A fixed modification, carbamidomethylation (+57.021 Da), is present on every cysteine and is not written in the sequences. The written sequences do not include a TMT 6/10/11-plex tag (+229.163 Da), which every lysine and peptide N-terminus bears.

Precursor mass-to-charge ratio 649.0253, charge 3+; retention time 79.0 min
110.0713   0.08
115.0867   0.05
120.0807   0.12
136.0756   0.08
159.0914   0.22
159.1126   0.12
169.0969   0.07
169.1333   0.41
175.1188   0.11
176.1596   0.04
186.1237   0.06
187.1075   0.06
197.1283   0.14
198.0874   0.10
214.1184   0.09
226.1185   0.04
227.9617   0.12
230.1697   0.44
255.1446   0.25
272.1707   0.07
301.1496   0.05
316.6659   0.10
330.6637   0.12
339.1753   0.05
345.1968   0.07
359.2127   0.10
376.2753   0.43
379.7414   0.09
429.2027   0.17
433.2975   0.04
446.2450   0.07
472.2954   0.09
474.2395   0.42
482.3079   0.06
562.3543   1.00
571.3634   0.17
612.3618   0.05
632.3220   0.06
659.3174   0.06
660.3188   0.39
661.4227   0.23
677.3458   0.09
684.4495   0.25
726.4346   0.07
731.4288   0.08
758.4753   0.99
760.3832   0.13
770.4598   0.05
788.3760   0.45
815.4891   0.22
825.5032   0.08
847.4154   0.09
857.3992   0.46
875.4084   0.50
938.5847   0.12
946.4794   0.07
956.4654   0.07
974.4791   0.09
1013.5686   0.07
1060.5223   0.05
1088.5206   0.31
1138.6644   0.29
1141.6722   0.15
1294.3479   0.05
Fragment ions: 376.28 (y1), 562.35 (y2), 661.42 (y3), 758.48 (y4), 379.74 (y4 2+), 345.20 (b1), 474.24 (b2), 660.32 (b3), 788.38 (b4), 875.41 (b5), 974.48 (b6), 1088.52 (b7), 857.40 (b5-H2O), 956.47 (b6-H2O), 446.25 (a2), 632.32 (a3), 760.38 (a4), 847.42 (a5), 946.48 (a6), 1060.52 (a7), 159.11 (int SV-CO), 169.10 (int SV-H2O), 169.13 (int VP-CO), 186.12 (int VN-CO), 187.11 (int SV), 197.13 (int VP), 214.12 (int VN), 301.15 (int SVN), 159.09 (immonium W), 230.17 (whole tag)
Candidate sequences:
1. DEWQSVNVPVWK (prob. 99%)
Precursor mass error: +1.5 ppm | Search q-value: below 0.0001

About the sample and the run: Source organism: Drosophila melanogaster. Sample conditions: material: embryos; time: 18-24 h after egg laying; extract: anti-HA immunoprecipitation; mixed conditions: BRWD3-HA IP and Oregon-R control IP, 3 replicates each. The peptides result from digestion with trypsin. Data were collected with HCD fragmentation on Orbitrap Fusion.